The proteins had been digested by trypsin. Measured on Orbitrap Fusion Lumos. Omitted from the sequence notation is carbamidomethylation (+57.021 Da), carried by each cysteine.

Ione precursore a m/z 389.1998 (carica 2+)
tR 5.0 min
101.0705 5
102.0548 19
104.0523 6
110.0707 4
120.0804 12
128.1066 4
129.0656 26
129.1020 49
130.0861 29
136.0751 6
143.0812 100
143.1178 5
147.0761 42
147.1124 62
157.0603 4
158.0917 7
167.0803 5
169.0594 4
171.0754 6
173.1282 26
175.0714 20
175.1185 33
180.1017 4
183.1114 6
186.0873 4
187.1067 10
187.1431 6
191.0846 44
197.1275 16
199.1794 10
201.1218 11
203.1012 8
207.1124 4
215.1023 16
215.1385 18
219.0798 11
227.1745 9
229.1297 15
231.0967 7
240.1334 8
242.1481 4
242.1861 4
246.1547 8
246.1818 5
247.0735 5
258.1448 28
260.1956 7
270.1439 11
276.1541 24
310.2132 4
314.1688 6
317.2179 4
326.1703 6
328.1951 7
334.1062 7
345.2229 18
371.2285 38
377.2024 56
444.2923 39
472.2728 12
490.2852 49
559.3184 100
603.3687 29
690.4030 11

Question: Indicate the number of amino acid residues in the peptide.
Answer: Length: 7 residues.

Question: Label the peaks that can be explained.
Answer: 104.0523: immonium M; 158.0917: y1-NH3; 175.1185: y1; 191.0846: a2; 219.0798: b2; 229.1297: y2-NH3; 246.1547: y2; 314.1688: DVV internal; 328.1951: y3-NH3; 334.1062: b3; 345.2229: y3; 444.2923: y4; 559.3184: y5

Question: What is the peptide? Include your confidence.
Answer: {"SMDVVAR": "98%"}

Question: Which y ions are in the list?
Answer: y1, y2, y3, y4 and y5.

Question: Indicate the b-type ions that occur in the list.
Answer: b2 and b3.

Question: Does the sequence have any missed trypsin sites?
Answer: No, none.

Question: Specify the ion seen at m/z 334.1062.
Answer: The peak at m/z 334.1062 is the ion b3, which here means the first 3 residues (SMD), charge 1+.